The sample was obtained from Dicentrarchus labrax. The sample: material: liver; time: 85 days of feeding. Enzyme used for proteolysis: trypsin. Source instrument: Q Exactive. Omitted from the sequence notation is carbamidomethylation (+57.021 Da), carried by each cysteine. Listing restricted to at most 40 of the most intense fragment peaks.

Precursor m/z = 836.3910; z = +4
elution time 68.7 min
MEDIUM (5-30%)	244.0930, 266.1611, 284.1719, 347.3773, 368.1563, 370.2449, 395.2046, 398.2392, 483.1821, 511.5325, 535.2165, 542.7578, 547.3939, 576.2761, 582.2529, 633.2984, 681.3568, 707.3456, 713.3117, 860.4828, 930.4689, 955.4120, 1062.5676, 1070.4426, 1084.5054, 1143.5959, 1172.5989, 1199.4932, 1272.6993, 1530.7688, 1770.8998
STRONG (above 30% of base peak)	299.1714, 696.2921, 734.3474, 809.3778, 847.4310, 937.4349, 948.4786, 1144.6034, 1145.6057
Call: TEHDVNIQFPEKNDENQDQITITGYEHK
Conf.: good
Runners-up: none
PTMs: none
Monoisotopic mass: 3341.5436 Da
Precursor error: -2.6 ppm
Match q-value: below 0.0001
Residues whose order the peaks leave open: T1-H3, P10-I20, Y25-E26, H27-K28
Peaks accounted for: internal EN 244.0930; y2-H2O+ 266.1611; y2+ 284.1719; b3+ 368.1563; y3-H2O+ 395.2046; b4+ 483.1821; b9++ 542.7578; y4+ 576.2761; b5+ 582.2529; y5+ 633.2984; b6+ 696.2921; internal PEKNDE 713.3117; y6+ 734.3474; b7+ 809.3778; y7+ 847.4310; y8-H2O+ 930.4689; b8+ 937.4349; y8+ 948.4786; b9+ 1084.5054; y10-NH3+ 1172.5989
Probably mixed in: IANVKPADLGVDITSR/2 at m/z 834.97, with b3+ 299.1714; b4+ 398.2392; y8+ 860.4828; y11+ 1143.5959